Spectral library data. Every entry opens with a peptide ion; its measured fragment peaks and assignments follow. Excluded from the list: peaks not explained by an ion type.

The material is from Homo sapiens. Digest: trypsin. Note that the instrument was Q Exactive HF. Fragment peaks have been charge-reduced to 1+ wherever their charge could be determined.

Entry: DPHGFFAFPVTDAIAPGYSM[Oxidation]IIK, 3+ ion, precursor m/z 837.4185
Peak: 147.113 / 12 y1+
Peak: 213.087 / 14 b2+
Peak: 226.119 / 7 internal-APG
Peak: 280.165 / 12 internal-PVT-H2O
Peak: 298.176 / 10 internal-PVT
Peak: 318.144 / 7 internal-PGY
Peak: 413.202 / 35 internal-PVTD
Peak: 460.209 / 8 b8++
Peak: 484.239 / 10 internal-PVTDA
Peak: 657.310 / 13 b12-H2O++
Peak: 665.296 / 22 internal-PGYSM[Oxidation]I
Peak: 701.309 / 6 b6+
Peak: 763.432 / 7 y7-CH4SO+
Peak: 772.340 / 33 b7+
Peak: 827.430 / 10 y7+
Peak: 860.489 / 66 y8-CH4SO+
Peak: 919.408 / 100 b8+
Peak: 924.486 / 93 y8+
Peak: 931.525 / 33 y9-CH4SO+
Peak: 995.526 / 23 y9+
Peak: 1016.467 / 25 b9+
Peak: 1115.538 / 6 b10+
Peak: 1402.646 / 7 b13+
Confidence in the match: 99%